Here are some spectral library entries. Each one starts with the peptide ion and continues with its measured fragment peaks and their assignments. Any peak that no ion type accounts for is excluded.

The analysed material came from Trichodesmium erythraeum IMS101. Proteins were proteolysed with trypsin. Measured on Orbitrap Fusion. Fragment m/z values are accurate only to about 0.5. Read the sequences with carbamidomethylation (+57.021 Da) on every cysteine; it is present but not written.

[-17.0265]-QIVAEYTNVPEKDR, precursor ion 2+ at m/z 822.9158
136.04  100 [imm. Y], 175.10  111 [y1], 296.24  71 [a3], 324.12  667 [b3], 395.17  436 [b4], 396.17  91 [b4 isotope], 418.19  157 [y3], 524.22  242 [b5]
552.25  52 [y9-H2O++], 561.33  126 [y9++], 626.36  80 [y5-H2O], 627.27  90 [y5-NH3], 644.28  999 [y5], 725.45  78 [y6-H2O], 743.37  254 [y6], 840.32  94 [y7-NH3]
857.40  361 [y7], 858.38  116 [y7 isotope], 941.46  119 [y8-NH3], 958.42  650 [y8], 959.40  237 [y8 isotope], 1104.47  109 [y9-NH3], 1105.53  54 [y9-NH3 isotope], 1121.46  509 [y9]
1122.49  311 [y9 isotope], 1232.53  57 [y10-H2O], 1233.54  59 [y10-NH3], 1250.48  306 [y10], 1321.55  220 [y11], 1322.60  150 [y11 isotope]
Est. probability: 99%

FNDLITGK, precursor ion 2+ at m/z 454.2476
147.12  361 [y1], 186.14  117 [y2-H2O], 204.14  539 [y2], 234.10  141 [a2], 245.10  172 [b2-NH3], 262.08  148 [b2], 305.21  999 [y3], 360.16  321 [b3-NH3]
377.11  226 [b3], 401.24  165 [y4-NH3], 418.26  489 [y4], 419.28  157 [y4 isotope], 445.23  284 [parent-H2O++], 531.32  212 [y5], 646.30  289 [y6], 647.34  112 [y6 isotope]
743.37  144 [b7-H2O or y7-NH3], 760.39  226 [y7]
Est. probability: 99%